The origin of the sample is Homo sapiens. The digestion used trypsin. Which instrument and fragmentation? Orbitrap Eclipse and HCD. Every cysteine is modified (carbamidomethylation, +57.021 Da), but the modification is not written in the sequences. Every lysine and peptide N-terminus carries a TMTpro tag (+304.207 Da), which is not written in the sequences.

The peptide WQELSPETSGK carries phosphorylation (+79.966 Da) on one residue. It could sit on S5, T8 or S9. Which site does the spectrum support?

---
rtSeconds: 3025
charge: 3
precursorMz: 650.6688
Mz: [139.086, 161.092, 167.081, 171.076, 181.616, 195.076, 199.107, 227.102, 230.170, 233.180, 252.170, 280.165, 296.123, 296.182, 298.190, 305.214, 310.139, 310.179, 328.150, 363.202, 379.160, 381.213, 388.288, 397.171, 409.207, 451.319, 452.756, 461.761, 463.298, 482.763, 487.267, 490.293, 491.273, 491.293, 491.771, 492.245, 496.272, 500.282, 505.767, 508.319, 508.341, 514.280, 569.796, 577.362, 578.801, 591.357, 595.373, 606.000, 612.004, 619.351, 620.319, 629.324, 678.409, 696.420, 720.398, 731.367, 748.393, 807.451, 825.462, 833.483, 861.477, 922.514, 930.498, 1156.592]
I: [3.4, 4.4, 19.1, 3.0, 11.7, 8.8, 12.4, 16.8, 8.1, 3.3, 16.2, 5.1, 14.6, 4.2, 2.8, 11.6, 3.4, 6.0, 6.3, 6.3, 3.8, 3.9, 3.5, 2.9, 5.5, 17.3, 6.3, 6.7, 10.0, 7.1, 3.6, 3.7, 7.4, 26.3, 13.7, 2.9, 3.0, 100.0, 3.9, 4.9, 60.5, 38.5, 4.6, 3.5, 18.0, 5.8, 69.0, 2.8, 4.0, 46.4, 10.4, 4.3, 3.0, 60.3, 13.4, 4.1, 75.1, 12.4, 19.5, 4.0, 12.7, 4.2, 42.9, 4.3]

A fit to y6++ at 461.761, y4 at 696.420 and y5 at 825.462 is obtained with S5 and not with T8. ion(s): y3 at 595.373, y4 at 696.420 and y5 at 825.462 | fits: S5 | does not fit: S9. The position is S5, as in WQELS(+79.97)PETSGK.

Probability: 99%
Interpreted peaks: b3 (748.393), y3 (595.373), y2 (508.341), y4 (696.420), b2 (619.351), b5-H3PO4 (930.498), b1 (491.293), y5 (825.462), y1 (451.319), internal PE (227.102), a3 (720.398), b4 (861.477), internal PE-CO (199.107), y5-H2O (807.451), tag ion (305.214), a1 (463.298), y6++ (461.761), internal PET (328.150), y6-H2O++ (452.756), a2 (591.357), b7-H3PO4 (1156.592), y6 (922.514), b3-NH3 (731.367), a4 (833.483), y3-H2O (577.362), internal PET-H2O (310.139), y4-H2O (678.409), y7-H3PO4++ (496.272), y3++ (298.190)